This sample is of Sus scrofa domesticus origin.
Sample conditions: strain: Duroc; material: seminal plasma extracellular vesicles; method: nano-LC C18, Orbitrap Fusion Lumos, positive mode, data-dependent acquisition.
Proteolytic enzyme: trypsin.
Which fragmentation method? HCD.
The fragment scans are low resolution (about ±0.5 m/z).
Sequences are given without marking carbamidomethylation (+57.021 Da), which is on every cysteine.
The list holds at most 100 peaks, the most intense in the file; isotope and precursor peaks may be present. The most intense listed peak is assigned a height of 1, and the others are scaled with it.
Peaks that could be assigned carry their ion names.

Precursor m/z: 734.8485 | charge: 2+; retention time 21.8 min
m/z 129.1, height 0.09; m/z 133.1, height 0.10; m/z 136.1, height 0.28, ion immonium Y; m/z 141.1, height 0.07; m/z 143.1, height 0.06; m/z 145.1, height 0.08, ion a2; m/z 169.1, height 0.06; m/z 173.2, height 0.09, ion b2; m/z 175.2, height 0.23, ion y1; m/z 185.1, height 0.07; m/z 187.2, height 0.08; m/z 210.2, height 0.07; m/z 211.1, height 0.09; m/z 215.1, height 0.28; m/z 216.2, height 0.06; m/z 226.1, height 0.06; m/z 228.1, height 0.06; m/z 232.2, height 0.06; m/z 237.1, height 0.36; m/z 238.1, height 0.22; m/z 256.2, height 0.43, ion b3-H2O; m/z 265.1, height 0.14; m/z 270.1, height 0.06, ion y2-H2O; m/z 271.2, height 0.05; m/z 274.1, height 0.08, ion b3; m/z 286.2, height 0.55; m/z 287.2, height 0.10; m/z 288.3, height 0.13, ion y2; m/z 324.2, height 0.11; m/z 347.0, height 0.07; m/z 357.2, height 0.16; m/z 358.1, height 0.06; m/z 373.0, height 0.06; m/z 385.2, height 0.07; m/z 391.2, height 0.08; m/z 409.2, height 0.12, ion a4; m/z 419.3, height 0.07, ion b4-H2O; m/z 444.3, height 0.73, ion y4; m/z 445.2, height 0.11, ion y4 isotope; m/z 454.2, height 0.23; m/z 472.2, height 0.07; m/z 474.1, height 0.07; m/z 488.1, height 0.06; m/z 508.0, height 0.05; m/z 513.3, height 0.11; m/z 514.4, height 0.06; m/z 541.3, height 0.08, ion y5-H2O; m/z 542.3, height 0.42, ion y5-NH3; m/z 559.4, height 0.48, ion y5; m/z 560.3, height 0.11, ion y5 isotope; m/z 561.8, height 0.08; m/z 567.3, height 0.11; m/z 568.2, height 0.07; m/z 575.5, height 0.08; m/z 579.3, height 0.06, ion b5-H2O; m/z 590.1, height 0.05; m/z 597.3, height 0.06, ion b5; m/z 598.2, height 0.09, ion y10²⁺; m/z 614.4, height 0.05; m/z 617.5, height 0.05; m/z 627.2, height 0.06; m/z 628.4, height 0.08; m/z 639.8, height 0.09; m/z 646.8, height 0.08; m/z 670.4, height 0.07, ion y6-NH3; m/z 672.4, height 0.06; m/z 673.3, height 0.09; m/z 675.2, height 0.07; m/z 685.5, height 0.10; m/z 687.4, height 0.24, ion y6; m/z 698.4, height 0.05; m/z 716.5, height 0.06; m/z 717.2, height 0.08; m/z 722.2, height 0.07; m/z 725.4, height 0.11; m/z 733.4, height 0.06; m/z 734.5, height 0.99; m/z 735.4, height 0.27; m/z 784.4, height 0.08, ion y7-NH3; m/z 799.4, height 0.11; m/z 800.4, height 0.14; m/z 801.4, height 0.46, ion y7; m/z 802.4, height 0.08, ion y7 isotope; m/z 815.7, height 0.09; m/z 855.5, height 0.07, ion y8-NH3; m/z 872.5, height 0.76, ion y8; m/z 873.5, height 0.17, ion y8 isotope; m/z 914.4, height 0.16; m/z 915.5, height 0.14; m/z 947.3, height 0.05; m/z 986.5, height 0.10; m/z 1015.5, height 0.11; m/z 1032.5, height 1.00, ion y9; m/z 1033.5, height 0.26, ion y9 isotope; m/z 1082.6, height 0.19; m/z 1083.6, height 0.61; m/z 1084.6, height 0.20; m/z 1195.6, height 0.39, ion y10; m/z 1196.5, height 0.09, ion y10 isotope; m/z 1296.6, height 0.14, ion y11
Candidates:
* ATTYCANQN(+0.98)GVLR 0.98
Formula: C60H97N19O22S
Bonds covered: 10 of 12
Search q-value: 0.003
Residues whose order the peaks leave open: A1-T2, G10-V11